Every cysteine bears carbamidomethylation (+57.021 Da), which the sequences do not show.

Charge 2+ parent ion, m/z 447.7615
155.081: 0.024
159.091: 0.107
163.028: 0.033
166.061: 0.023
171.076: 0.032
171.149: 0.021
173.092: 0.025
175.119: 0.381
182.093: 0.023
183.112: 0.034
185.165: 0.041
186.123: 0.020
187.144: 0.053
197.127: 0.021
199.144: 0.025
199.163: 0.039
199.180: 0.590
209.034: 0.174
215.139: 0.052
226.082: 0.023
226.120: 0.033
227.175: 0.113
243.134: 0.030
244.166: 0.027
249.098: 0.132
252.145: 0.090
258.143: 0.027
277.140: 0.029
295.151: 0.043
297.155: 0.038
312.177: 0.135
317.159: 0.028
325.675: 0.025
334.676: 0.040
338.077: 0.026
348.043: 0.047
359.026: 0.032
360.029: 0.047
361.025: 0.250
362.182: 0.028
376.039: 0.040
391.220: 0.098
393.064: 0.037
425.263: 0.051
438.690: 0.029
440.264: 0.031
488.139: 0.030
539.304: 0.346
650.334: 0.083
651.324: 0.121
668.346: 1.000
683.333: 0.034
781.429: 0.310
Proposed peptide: LLENIHR
Conf.: very high, 99%
Chemical formula: C39H67N13O11 | Error: +0.2 ppm | Matched intensity: 66% | Neutral mass: 893.508 Da | Stretches of unproven order: none
What each peak is: 668.35 y5, 199.18 a2, 175.12 y1, 539.30 y4, 781.43 y6, 312.18 y2, 651.32 y5-NH3, 227.18 b2, 391.22 y6^2+, 650.33 y5-H2O, 215.14 internal-LE-CO, 425.26 y3, 295.15 y2-NH3, 334.68 y5^2+, 243.13 internal-LE, 325.68 y5-H2O^2+

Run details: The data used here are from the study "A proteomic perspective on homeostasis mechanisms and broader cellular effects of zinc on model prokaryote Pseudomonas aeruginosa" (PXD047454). The biological source of the sample is Pseudomonas aeruginosa PAO1. Sample details: material: cells; medium: M9 minimal medium; time: 16 h (mid-log phase). Proteins were digested with trypsin. Acquired on Q Exactive.